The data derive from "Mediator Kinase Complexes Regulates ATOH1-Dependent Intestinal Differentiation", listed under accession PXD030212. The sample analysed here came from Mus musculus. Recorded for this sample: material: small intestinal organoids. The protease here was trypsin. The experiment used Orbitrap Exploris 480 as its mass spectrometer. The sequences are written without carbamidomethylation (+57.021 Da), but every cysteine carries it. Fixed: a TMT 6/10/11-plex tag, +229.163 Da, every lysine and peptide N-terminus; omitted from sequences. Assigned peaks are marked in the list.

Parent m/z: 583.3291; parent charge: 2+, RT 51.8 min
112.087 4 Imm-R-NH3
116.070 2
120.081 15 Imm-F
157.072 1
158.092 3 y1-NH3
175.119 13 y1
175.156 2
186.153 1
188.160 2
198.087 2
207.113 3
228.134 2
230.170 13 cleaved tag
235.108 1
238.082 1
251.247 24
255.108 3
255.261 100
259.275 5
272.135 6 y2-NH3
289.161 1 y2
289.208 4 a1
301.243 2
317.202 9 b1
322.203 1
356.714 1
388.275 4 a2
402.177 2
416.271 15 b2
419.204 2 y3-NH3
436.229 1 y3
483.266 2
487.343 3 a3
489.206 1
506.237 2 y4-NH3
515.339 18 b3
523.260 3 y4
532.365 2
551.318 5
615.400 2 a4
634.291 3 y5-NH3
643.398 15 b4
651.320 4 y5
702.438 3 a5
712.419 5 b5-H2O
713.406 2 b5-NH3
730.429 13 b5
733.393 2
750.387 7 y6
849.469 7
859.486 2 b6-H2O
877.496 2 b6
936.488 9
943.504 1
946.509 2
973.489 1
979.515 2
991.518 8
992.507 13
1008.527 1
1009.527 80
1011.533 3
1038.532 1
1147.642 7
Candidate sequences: {"SVVQSFNR": "99%"}
Mods: only the fixed ones
Molecular formula: C48[13C]4H85N14[15N]O15
Calculated monoisotopic mass: 1164.6454 Da
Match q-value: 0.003
Precursor neutral mass: 1164.644 Da
Order not shown by the fragments: none